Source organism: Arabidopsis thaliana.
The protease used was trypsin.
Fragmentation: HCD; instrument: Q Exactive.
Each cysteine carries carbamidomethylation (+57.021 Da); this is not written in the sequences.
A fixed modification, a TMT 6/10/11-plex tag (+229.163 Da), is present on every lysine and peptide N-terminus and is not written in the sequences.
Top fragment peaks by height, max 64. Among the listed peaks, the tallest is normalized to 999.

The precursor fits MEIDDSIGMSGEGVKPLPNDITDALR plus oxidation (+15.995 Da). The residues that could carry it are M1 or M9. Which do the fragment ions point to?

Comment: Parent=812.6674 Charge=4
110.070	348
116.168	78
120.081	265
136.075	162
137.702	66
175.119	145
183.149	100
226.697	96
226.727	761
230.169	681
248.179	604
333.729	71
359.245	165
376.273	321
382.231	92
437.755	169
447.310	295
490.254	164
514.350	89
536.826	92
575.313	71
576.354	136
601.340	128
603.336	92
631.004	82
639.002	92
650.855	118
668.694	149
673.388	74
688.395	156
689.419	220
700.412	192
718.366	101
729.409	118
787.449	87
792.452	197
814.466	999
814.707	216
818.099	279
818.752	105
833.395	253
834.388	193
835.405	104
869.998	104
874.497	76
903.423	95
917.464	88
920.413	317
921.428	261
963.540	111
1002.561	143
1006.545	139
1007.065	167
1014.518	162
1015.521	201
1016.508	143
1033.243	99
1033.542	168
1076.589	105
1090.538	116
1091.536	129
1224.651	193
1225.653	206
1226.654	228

Modification at M9 explains b2 at 490.254, b5 at 833.395 and b6 at 920.413; modification at M1 does not. The modification is placed on M9, which gives MEIDDSIGM[Oxidation]SGEGVKPLPNDITDALR.

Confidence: 0.99
What each peak is: y1 = 175.119 | y3 = 359.245 | y5 = 575.313 | y6 = 688.395 | y8 = 917.464 | y9 = 1014.518 | y11 = 1224.651 | b2 = 490.254 | b3 = 603.336 | b4 = 718.366 | b5 = 833.395 | b6 = 920.413 | b8 = 1090.538 | b7-H2O = 1015.521 | cleaved tag = 230.169 | b5 M+1 = 834.388 | b5 M+2 = 835.405 | b6 M+1 = 921.428 | b7-H2O M+1 = 1016.508 | b8 M+1 = 1091.536 | y11 M+1 = 1225.653 | y11 M+2 = 1226.654